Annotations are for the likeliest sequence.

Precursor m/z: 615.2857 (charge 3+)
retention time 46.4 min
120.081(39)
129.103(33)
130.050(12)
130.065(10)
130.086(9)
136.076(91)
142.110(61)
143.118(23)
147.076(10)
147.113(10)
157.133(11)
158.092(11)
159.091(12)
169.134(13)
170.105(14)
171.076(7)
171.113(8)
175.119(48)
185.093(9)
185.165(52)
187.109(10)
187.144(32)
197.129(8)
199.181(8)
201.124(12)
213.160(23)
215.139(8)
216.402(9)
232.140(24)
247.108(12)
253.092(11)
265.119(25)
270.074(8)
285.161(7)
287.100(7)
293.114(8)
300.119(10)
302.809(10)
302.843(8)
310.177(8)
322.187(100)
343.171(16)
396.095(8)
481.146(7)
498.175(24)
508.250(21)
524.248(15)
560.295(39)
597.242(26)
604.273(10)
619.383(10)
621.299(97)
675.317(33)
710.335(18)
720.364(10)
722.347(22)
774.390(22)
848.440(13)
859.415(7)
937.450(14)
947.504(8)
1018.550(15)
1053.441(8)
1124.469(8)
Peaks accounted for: 322.187 = y2, 621.299 = y5, 175.119 = y1, 120.081 = imm F, 597.242 = b5, 498.175 = b4, 722.347 = y14-H2O(2+), 774.390 = y7-NH3, 710.335 = b6, 524.248 = y4, 848.440 = y8, 158.092 = y1-NH3, 300.119 = internal-PSD, 720.364 = y6, 604.273 = y5-NH3, 1124.469 = b11, 1053.441 = b10, 287.100 = internal-GND, 481.146 = b4-NH3
Peptide: NMHDVIGNDGAVPSDFR
Match probability: 99%
Could also be: -
PTMs: none
Mass error: +1.8 ppm
Observed mass: 1842.835 Da
Residues whose order the peaks leave open: N1-D4, G7-D9, S14-D15

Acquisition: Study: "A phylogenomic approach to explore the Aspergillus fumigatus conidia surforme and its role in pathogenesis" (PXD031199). Recorded for this sample: material: conidial surface peptides (trypsin shaving); medium: potato dextrose agar. The protease used was trypsin. MS used: Q Exactive HF.